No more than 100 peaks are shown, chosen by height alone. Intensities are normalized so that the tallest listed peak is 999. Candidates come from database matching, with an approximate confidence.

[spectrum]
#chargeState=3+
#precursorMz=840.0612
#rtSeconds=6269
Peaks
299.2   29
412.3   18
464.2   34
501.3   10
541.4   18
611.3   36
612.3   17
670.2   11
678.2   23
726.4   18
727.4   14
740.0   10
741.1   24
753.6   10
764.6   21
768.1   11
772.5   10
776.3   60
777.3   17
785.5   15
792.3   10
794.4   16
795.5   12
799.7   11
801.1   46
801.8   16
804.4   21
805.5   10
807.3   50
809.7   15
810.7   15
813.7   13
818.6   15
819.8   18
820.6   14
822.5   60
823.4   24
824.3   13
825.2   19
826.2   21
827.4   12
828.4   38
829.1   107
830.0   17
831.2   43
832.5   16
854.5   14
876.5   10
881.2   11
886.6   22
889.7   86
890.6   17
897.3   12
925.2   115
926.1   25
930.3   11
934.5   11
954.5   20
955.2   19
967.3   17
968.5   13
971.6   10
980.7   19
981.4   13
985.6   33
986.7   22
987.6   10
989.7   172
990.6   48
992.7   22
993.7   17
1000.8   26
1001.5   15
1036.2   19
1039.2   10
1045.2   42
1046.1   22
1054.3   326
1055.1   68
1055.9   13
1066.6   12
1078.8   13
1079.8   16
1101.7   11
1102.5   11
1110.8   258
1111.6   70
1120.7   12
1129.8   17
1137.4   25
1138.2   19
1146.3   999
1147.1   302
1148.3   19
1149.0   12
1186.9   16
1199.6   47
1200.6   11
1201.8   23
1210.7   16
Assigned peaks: y4 at 611.3, y14^2 at 889.7, y15^2 +A at 925.2, y16^2 +E at 989.7, y17^2 +E at 1054.3, y18^2 +L at 1110.8, y19^2 +A at 1146.3, b3 +VQA at 299.2, b14^2 at 776.3, y4 M+1 at 612.3
Leading candidate: VQALEEANNDLEN(-nh3)KIQDWYDK, doubtful, 30%; else VQALEEANN(-nh3)DLENKIQDWYDK, doubtful, 30%; else VQALEEAN(-nh3)NDLENKIQDWYDK, doubtful, 10%
Neutral mass: 2517.162 Da

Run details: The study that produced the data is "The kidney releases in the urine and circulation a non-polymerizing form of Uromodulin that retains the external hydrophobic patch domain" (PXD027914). Sample source (organism): Homo sapiens. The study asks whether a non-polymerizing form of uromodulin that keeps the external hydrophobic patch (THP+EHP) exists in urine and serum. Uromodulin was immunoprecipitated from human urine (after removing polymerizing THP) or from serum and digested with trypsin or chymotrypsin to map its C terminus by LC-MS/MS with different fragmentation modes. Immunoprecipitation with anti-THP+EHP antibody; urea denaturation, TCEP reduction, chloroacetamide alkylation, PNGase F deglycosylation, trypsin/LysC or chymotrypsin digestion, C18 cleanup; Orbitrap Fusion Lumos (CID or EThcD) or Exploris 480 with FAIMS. Recorded for this sample: method: Orbitrap Fusion Lumos, trypsin digest, CID. Protein cleavage by trypsin. Fragmentation = CID. Fragment m/z values are accurate only to about 0.5.